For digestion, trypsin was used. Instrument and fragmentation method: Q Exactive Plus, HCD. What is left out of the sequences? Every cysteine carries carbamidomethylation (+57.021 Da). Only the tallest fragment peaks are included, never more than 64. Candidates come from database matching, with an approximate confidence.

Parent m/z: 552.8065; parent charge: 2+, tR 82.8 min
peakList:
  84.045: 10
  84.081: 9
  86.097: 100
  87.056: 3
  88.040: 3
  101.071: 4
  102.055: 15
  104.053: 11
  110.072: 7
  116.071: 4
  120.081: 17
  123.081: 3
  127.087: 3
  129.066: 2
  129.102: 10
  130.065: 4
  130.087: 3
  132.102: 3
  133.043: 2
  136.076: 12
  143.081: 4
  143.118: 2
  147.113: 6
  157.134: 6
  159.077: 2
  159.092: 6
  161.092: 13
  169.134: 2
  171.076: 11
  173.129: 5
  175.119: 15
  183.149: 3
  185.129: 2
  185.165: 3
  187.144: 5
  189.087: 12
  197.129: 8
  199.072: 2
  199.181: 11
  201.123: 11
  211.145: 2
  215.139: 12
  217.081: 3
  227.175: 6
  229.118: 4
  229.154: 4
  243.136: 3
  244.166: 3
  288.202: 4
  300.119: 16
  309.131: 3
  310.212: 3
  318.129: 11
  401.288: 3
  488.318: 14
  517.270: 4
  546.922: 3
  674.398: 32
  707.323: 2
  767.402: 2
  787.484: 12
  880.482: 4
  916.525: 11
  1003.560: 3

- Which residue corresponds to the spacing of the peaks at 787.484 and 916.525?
  Taking the difference yields 129.041, in agreement with glutamate (E), residue mass 129.043.

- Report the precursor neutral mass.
  Multiplying (m/z − 1.00728) by 2 gives a neutral mass of 1103.598 Da.

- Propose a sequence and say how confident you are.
  TSEIWSLIR
Match probability: 99%

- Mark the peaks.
  imm L/I 86.097, y5 674.398, b3-H2O 300.119, y1 175.119, imm E 102.055, y4 488.318, a2 161.092, y6 787.484, b2 189.087, int. EI-CO 215.139, int. SL 201.123, int. LI-CO 199.181, y7 916.525, b3 318.129, b2-H2O 171.076, imm E-H2O 84.045, imm W 159.092, int. LI 227.175, int. SL-CO 173.129, y2 288.202, int. SE 217.081, y3 401.288, int. EI 243.136, y8 1003.560, int. SE-H2O 199.072

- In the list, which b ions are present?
  b2 and b3.

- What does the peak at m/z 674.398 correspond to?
  The ion y5 gives the peak at m/z 674.398; it corresponds to the last 5 residues (WSLIR), charge 1+.

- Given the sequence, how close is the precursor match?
  theoretical_mz=552.8060; error=+0.8 ppm.